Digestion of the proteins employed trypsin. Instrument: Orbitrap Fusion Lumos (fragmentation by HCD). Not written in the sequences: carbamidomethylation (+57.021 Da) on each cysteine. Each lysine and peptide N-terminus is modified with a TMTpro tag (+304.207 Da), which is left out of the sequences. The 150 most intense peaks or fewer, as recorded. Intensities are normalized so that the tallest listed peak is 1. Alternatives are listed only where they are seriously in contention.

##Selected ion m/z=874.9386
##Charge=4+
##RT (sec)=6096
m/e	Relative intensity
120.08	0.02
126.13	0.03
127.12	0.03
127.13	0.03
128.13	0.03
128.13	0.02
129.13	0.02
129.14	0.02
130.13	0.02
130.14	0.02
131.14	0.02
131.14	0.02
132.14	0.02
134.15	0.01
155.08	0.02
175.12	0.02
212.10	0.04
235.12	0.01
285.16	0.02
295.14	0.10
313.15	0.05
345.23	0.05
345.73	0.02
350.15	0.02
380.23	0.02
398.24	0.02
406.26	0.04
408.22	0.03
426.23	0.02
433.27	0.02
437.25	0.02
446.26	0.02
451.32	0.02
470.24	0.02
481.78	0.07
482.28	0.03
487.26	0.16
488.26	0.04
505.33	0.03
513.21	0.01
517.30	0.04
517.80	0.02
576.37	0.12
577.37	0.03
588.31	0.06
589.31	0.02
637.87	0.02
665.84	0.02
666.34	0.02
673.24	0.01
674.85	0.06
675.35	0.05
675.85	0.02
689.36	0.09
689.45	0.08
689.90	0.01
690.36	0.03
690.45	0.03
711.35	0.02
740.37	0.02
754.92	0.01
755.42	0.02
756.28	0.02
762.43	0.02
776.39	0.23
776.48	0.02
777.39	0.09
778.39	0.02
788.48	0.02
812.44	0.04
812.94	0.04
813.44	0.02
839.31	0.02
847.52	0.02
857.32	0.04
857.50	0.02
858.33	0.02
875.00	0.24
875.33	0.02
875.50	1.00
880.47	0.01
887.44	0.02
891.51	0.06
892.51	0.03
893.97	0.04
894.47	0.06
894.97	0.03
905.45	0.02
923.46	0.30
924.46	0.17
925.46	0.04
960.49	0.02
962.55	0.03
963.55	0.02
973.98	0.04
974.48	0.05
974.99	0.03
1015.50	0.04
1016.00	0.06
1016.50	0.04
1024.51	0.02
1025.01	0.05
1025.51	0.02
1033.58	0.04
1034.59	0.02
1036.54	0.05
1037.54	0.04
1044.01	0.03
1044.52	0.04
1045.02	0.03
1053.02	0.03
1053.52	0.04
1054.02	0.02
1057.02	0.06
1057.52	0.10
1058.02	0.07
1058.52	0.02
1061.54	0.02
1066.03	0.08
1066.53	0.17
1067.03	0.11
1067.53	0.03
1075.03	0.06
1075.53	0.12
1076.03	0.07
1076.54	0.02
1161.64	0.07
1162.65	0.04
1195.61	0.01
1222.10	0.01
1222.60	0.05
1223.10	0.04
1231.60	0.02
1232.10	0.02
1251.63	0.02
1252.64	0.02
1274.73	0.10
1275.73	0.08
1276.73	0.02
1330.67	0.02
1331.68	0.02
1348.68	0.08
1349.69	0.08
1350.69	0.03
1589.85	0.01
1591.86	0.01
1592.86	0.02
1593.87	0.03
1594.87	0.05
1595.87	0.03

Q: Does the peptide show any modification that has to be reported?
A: Negative.

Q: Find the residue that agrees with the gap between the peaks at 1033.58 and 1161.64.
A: The gap equals 128.06 and corresponds to glutamine (Q), which has a residue mass of 128.06.

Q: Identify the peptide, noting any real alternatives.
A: TVAISDAAQLPHDYCTTPGGTLFSTTPGGTR
Confidence: very strong, 99%

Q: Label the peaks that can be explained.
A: 175.12: y1 +R | 487.26: y5 | 588.31: y6 +T | 689.36: y7 +T | 776.39: y8 +S | 923.46: y9 +F | 1036.54: y10 +L | 1251.63: y13 +GGT | 1348.68: y14 +P | 674.85: y14^2 | 406.26: b1 +T | 505.33: b2 +V | 576.37: b3 +A | 689.45: b4 +I | 776.48: b5 +S | 891.51: b6 +D | 962.55: b7 +A | 1033.58: b8 +A | 1161.64: b9 +Q | 1274.73: b10 +L | 754.92: b12^2 +PH | 812.44: b13^2 +D | 893.97: b14^2 +Y | 973.98: b15^2 +C | 1024.51: b16^2 +T | 1075.03: b17^2 +T | 470.24: y5-17 | 905.45: y9-18 | 1330.67: y14-18 | 665.84: y14-18^2 | 1015.50: b16-18^2 | 1016.00: b16-17^2 | 1066.03: b17-18^2 | 1066.53: b17-17^2 | 1222.10: b21-18^2 | 1222.60: b21-17^2 | 155.08: int. PG | 212.10: int. PGG | 235.12: int. PH | 313.15: int. TPGG | 350.15: int. PHD | 426.23: int. PGGTL | 513.21: int. PHDY | 673.24: int. PHDYC | 120.08: imm(F) | 126.13: reporter ion | 127.12: reporter ion | 127.13: reporter ion | 128.13: reporter ion | 128.13: reporter ion | 129.13: reporter ion | 129.14: reporter ion | 130.13: reporter ion | 130.14: reporter ion | 131.14: reporter ion | 131.14: reporter ion | 132.14: reporter ion | 134.15: reporter ion | 488.26: y5 M+1 | 577.37: b3 M+1 | 589.31: y6 M+1 | 666.34: y14-18^2 M+1 | 675.35: y14^2 M+1 | 675.85: y14^2 M+2 | 690.36: y7 M+1 | 690.45: b4 M+1 | 755.42: b12^2 M+1 | 777.39: y8 M+1 | 778.39: y8 M+2 | 812.94: b13^2 M+1 | 813.44: b13^2 M+2 | 892.51: b6 M+1 | 894.47: b14^2 M+1 | 894.97: b14^2 M+2 | 924.46: y9 M+1 | 925.46: y9 M+2 | 963.55: b7 M+1 | 974.48: b15^2 M+1 | 974.99: b15^2 M+2 | 1016.50: b16-17^2 M+1 | 1025.01: b16^2 M+1 | 1025.51: b16^2 M+2 | 1034.59: b8 M+1 | 1037.54: y10 M+1 | 1067.03: b17-17^2 M+1 | 1067.53: b17-17^2 M+2 | 1075.53: b17^2 M+1 | 1076.03: b17^2 M+2 | 1076.54: b17^2 M+3 | 1162.65: b9 M+1 | 1223.10: b21-17^2 M+1 | 1252.64: y13 M+1 | 1275.73: b10 M+1 | 1276.73: b10 M+2 | 1331.68: y14-18 M+1 | 1349.69: y14 M+1 | 1350.69: y14 M+2